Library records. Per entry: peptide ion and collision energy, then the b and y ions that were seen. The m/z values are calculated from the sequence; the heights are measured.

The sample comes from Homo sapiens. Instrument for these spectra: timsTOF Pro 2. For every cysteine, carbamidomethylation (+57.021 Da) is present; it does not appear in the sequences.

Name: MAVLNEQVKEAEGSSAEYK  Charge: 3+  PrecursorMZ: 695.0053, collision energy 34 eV
203.085 / 350 [b2]
302.153 / 363 [b3]
310.176 / 430 [y2]
415.237 / 519 [b4]
529.280 / 300 [b5]
571.797 / 460 [b10++]
597.288 / 466 [y5]
599.783 / 483 [y11++]
649.317 / 196 [y12++]
658.323 / 263 [b6]
684.320 / 230 [y6]
713.346 / 829 [y13++]
741.341 / 380 [y7]
786.381 / 669 [b7]
834.889 / 999 [y15++]
870.384 / 366 [y8]
885.450 / 373 [b8]
891.431 / 849 [y16++]
940.965 / 722 [y17++]
941.421 / 226 [y9]
976.484 / 376 [y18++]
1070.464 / 340 [y10]

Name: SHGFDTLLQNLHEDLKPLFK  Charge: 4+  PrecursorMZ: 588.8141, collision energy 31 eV
504.318 / 696 [y4]
544.215 / 519 [b5]
632.413 / 550 [y5]
645.263 / 121 [b6]
677.380 / 999 [y11++]
741.409 / 565 [y12++]
758.347 / 611 [b7]
854.493 / 303 [y14++]
871.431 / 368 [b8]

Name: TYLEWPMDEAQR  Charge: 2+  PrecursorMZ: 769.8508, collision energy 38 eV
265.118 / 999 [b2]
303.178 / 820 [y2]
507.245 / 489 [b4]
693.324 / 699 [b5]
749.325 / 647 [y6]
846.377 / 447 [y7]
1032.457 / 568 [y8]
1161.499 / 447 [y9]

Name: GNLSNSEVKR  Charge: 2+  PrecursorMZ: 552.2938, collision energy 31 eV
285.156 / 999 [b3]
402.282 / 541 [y3]
531.325 / 671 [y4]
618.357 / 574 [y5]
702.305 / 310 [b7]
732.400 / 754 [y6]
819.432 / 860 [y7]
932.516 / 393 [y8]